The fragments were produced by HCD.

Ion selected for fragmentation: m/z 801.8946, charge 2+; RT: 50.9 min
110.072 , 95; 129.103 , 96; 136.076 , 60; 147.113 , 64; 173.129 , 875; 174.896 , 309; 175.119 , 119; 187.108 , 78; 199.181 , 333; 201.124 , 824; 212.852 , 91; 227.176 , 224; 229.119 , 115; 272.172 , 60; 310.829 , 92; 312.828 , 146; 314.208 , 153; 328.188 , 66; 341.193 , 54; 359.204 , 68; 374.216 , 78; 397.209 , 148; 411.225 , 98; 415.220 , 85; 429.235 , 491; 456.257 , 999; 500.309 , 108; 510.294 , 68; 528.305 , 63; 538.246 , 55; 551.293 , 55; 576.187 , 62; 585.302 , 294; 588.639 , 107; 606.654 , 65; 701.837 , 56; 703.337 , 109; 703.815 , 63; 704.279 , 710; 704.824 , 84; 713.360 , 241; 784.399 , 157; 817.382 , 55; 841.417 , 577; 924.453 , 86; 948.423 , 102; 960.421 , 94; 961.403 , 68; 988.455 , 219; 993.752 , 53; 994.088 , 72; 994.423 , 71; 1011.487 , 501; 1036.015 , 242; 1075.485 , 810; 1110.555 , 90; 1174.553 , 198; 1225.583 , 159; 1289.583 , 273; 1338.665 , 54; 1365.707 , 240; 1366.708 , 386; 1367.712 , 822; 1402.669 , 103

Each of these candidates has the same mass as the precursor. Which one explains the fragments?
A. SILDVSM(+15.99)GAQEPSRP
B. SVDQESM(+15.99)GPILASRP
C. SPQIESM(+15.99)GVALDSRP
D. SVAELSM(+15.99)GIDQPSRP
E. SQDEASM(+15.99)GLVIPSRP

Answer: A
Matched b and y ions: 18 for A, 3 for B, 2 for C, 4 for D and 3 for E.

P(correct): 99%
Assigned peaks:
173.129,a2
187.108,VS internal
199.181,IL-28 internal
201.124,b2
227.176,IL internal
229.119,LD internal
272.172,y2
314.208,b3
328.188,LDV internal
341.193,y3-18
359.204,y3
411.225,b4-18
415.220,LDVS internal
429.235,b4
456.257,y4
500.309,a5
510.294,b5-18
528.305,b5
538.246,y10^2
585.302,y5
701.837,y13^2
713.360,y6
784.399,y7
841.417,y8
924.453,y9-64
988.455,y9
1011.487,y10-64
1075.485,y10
1110.555,y11-64
1174.553,y11
1225.583,y12-64
1289.583,y12
1338.665,y13-64
1402.669,y13